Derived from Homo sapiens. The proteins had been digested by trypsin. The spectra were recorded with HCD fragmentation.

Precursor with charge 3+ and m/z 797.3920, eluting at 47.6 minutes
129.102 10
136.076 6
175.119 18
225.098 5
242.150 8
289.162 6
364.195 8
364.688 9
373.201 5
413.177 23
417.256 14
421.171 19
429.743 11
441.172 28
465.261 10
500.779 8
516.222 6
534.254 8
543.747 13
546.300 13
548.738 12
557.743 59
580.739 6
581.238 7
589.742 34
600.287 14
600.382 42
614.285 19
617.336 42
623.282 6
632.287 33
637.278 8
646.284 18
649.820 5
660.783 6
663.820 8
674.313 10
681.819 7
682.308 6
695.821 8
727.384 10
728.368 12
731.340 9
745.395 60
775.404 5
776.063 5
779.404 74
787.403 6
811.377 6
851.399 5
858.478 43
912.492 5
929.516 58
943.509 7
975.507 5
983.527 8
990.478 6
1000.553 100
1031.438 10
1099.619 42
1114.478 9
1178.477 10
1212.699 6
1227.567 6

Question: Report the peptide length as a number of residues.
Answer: 21 residues in total.

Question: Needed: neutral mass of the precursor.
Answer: Multiplying (m/z − 1.00728) by 3 gives a neutral mass of 2389.154 Da.

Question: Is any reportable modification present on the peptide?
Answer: Yes, the peptide carries oxidation on M10.

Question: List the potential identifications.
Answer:
1. STDHPKYSDM[Oxidation]IVAAIQAEKNR | 90%

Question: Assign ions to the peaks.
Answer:
mz,ion
175.119,y1
289.162,y2
417.256,y3
546.300,y4
617.336,y5
745.395,y6
373.201,y6 2+
858.478,y7
429.743,y7 2+
929.516,y8
465.261,y8 2+
1000.553,y9
500.779,y9 2+
1099.619,y10
1212.699,y11
975.507,y17 2+
441.172,b4
1031.438,b9
516.222,b9 2+
1178.477,b10
589.742,b10 2+
646.284,b11 2+
695.821,b12 2+
731.340,b13 2+
727.384,y6-H2O
728.368,y6-NH3
364.195,y6-H2O 2+
364.688,y6-NH3 2+
912.492,y8-NH3
983.527,y9-NH3
943.509,y17-CH4SO 2+
811.377,b7-H2O
1114.478,b10-CH4SO
580.739,b10-H2O 2+
1227.567,b11-CH4SO
637.278,b11-H2O 2+
413.177,a4
776.063,p-CH4SO 3+
242.150,int(IQ)
136.076,Imm-Y
581.238,b10-H2O 2+ 13C

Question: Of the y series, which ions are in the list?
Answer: y1, y2, y3, y4, y5, y6, y7, y8, y9, y10, y11 and y17.

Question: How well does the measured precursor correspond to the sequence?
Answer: The theoretical value, m/z 797.3971, yields a relative error of -6.5 ppm.

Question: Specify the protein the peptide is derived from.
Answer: Histone H1.0 (H1-0, P07305), residues 22 to 42.

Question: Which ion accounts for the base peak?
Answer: The m/z 1000.553 peak is y9, meaning the last 9 residues (AAIQAEKNR), charge 1+.